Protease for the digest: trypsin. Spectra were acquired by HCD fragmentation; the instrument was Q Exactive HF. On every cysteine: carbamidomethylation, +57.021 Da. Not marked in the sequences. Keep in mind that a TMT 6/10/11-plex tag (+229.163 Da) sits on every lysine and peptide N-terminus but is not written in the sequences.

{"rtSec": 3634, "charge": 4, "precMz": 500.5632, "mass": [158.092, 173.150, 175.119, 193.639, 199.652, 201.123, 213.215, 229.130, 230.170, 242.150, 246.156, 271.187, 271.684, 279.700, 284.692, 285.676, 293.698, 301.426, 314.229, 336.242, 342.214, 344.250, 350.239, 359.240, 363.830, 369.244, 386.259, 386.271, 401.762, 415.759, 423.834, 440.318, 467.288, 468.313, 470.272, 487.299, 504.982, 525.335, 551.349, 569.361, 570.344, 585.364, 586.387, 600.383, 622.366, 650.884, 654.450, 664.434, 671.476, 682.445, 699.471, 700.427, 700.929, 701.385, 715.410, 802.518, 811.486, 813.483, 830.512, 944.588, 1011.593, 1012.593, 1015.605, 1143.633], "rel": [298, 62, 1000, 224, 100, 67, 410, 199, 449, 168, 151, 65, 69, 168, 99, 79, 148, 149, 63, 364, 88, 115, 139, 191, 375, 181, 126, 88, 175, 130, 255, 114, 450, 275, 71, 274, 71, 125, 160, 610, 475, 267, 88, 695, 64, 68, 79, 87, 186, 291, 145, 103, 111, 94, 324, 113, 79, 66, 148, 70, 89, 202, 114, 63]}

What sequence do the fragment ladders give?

The precursor appears at m/z 500.5632 with charge 4+; its neutral mass is 1998.224 Da.

From a start of water plus a proton (19.018), the y ions read from the C-terminal end:
y1 175.119: +156.101 = R
y2 246.156: +71.037 = A
y3 359.240: +113.084 = L/I
y4 487.299: +128.059 = Q
y5 600.383: +113.084 = L/I
y6 715.410: +115.027 = D
Gap between the last y ion and the whole peptide (MH+): 1283.82 = a gap of unknown composition

The b series is read from the N-terminus and starts from a proton (1.007):
b1 386.271: +385.264 = R with the terminal +229.16
b3 586.387: +200.116 = a gap that may be L/I + S, or T + V (this step gives no order)
b4 699.471: +113.084 = L/I
b5 830.512: +131.041 = M

Joining the ladders at b 830.512 and y 715.410: 454.32 = a gap that may be K(+229.16) + P (this step gives no order)

Putting the steps together: R{200.116}LM{454.32}DLQLAR. This is not a full sequence. Mass does not tell L from I, so L stands for either.

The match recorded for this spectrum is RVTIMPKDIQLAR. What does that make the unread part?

The gap of 200.116 is VT, calculated 200.116.
The gap of 454.32 is PK[+229.1629], calculated 454.311.
Peptide mass: 1998.218 Da (calculated).

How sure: confident, 99%
Fragment assignments: y1 (175.119), y2 (246.156), y3 (359.240), y4 (487.299), y5 (600.383), y6 (715.410), y8(2+) (585.364), y9(2+) (650.884), b1 (386.271), b1(2+) (193.639), b3 (586.387), b3(2+) (293.698), b4 (699.471), b4(2+) (350.239), b5 (830.512), b5(2+) (415.759), b8(2+) (700.427), b8(3+) (467.288), b9(3+) (504.982), y1-NH3 (158.092), y2-NH3 (229.130), y3-NH3 (342.214), y4-NH3 (470.272), b2-NH3 (468.313), b3-NH3 (569.361), b3-H2O(2+) (284.692), b4-NH3 (682.445), b5-NH3 (813.483), a4 (671.476), a5 (802.518), int VT (201.123), int IQ (242.150), int PKD (570.344), int MPKD (701.385), int PKDIQ (811.486), tag ion (230.170), b8(2+) M+1 (700.929)